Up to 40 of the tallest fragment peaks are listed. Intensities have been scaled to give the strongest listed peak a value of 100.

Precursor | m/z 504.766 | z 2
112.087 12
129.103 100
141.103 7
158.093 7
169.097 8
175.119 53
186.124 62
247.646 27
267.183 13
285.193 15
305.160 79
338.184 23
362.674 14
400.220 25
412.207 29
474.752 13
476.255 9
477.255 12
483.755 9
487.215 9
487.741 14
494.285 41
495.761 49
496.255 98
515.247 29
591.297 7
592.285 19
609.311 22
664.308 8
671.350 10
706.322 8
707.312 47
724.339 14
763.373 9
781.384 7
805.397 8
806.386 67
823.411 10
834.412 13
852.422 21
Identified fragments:
y1: 175.119
y2: 338.184
y3: 494.285
y4: 609.311
y4^2: 305.160
y5: 724.339
y5^2: 362.674
y6: 823.411
y6^2: 412.207
y7^2: 476.255
b2: 186.124
b3: 285.193
b4: 400.220
b5: 515.247
b6: 671.350
b7: 834.412
y1-NH3: 158.093
y3-NH3: 477.255
y4-H2O: 591.297
y4-NH3: 592.285
y5-H2O: 706.322
y5-NH3: 707.312
y6-H2O: 805.397
y6-NH3: 806.386
b2-NH3: 169.097
b3-H2O: 267.183
precursor-H2O^2: 495.761
precursor-NH3^2: 496.255
imm. R-NH3: 112.087
Top candidate: GKVDDRYR (99%)
PTMs: none
Matched intensity: 78%
Bonds covered: 7 of 7
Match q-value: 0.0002
Neutral mass: 1007.517 Da
Order not shown by the fragments: none

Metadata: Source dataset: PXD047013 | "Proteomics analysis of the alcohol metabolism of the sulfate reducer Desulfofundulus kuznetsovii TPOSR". The sample under study is from Desulfofundulus sp. TPOSR. Sample details: strain: TPOSR (DSM 110707); genome: GCF_011393055.1; material: cells; treatment: lactate (20 mM) as electron donor; time: mid-exponential phase. Proteolysis: trypsin. Instrument: Orbitrap Exploris 480; fragmentation: HCD.